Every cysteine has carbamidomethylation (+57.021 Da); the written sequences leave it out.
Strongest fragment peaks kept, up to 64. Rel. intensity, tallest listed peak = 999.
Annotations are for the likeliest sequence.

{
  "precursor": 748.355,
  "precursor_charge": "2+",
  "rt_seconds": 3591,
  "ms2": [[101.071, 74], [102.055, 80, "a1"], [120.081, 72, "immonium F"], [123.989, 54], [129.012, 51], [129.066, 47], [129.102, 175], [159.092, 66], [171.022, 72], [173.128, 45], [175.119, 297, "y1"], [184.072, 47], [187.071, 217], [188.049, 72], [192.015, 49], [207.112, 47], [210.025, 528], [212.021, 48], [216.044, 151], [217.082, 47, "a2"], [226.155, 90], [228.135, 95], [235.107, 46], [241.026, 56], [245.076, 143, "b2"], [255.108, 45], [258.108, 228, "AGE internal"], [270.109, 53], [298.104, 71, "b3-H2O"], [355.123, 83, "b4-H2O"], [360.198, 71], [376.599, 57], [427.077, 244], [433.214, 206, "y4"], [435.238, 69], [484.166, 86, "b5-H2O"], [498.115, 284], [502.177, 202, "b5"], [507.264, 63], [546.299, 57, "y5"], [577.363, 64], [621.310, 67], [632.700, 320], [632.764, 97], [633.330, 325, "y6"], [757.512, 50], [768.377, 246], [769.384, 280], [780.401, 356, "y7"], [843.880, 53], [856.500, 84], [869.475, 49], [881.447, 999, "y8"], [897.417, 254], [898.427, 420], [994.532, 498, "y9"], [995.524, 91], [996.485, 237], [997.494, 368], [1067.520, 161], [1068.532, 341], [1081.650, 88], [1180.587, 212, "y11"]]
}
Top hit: EDAGEITFSLGNSR, probability 99%
PTMs: none
Monoisotopic mass: 1494.6951 Da
Explained intensity: 39%
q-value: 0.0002
From protein: Obscurin-like protein 1 (Obsl1, D3YYU8)
Residues: 490-503
Neutral mass: 1494.695 Da
Residues whose order the peaks leave open: E1-D2, G4-E5, G11-S13

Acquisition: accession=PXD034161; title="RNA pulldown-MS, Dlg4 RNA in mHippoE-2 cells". Biological source: Mus musculus. Conditions of this sample: strain: mHippoE-2; material: hippocampal cell line lysate; extract: RNA pulldown, streptavidin-agarose, biotin elution. Digest: trypsin. Spectrometer: Q Exactive HF.